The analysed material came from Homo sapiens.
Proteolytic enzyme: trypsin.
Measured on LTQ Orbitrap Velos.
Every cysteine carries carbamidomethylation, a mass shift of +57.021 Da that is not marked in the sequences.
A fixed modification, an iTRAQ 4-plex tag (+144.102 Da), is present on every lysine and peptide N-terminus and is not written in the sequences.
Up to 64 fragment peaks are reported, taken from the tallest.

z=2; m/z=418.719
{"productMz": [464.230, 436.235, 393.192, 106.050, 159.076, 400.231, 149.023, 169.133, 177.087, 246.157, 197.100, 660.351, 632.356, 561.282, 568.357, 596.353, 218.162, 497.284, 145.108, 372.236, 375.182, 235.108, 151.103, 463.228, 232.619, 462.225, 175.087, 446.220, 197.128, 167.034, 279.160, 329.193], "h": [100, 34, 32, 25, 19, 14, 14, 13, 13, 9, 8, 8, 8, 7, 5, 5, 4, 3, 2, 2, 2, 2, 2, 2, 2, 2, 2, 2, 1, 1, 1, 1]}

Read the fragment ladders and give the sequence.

With m/z 418.719 and charge 2+, the precursor has a neutral mass of 835.423 Da.

b ladder as read from the N-terminus, with a proton (1.007) as the base:
b1 246.157: +245.150 = T with the terminal +144.10
b2 393.192: +147.035 = M(+15.99)
b3 464.230: +71.038 = A
b4 561.282: +97.052 = P
b5 660.351: +99.069 = V
From the final b ion to the full peptide (MH+, water subtracted): 158.07 = a gap consistent with A + S, or G + T

Partial sequence: TM[+15.9949]APV[158.07].

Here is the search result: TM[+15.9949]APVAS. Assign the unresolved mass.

158.07: AS, 158.069 by calculation
Its calculated mass is 835.423 Da, and the precursor gives 835.423.

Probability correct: 0.99
Annotation: 106.050 y1; 145.108 whole tag; 159.076 y2-H2O; 169.133 PV-CO internal; 177.087 y2; 197.128 PV internal; 218.162 a1; 246.157 b1; 329.193 b2-CH4SO; 375.182 b2-H2O; 393.192 b2; 400.231 b3-CH4SO; 436.235 a3; 446.220 b3-H2O; 464.230 b3; 497.284 b4-CH4SO; 561.282 b4; 596.353 b5-CH4SO; 632.356 a5; 660.351 b5